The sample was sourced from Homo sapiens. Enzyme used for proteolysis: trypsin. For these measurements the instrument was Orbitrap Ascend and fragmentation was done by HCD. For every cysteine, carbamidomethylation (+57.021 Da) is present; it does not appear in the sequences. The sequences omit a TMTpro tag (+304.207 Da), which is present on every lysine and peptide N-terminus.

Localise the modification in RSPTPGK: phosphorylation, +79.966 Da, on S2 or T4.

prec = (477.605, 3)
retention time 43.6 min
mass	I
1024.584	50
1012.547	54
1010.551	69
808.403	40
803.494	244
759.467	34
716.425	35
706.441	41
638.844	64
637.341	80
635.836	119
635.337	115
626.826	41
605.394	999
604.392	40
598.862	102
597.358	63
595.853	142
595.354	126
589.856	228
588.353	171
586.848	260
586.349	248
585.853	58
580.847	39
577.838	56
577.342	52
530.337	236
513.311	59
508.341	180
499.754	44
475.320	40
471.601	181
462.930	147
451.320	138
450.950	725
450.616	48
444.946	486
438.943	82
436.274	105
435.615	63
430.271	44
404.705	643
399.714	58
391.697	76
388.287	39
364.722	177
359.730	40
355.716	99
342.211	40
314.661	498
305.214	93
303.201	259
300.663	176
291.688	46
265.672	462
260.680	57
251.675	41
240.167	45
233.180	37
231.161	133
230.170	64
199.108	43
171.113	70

RS(+79.97)PTPGK, with S2 as the site. The ions b2^2 at 314.661, y4 at 706.441 and y5 at 803.494 fit S2 and not T4.

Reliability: very strong, 99%
What each peak is: y3 (605.394) | b4-18^2 (404.705) | b2^2 (314.661) | prec-98^3 (444.946) | b2-98^2 (265.672) | y3^2 (303.201) | y5 (803.494) | b2-98 (530.337) | prec-18^3 (471.601) | y2 (508.341) | b4-98^2 (364.722) | y1 (451.320) | b1^2 (231.161) | tag ion (305.214) | internal PT-28 (171.113) | internal PT (199.108) | y4 (706.441) | b4-18 (808.403)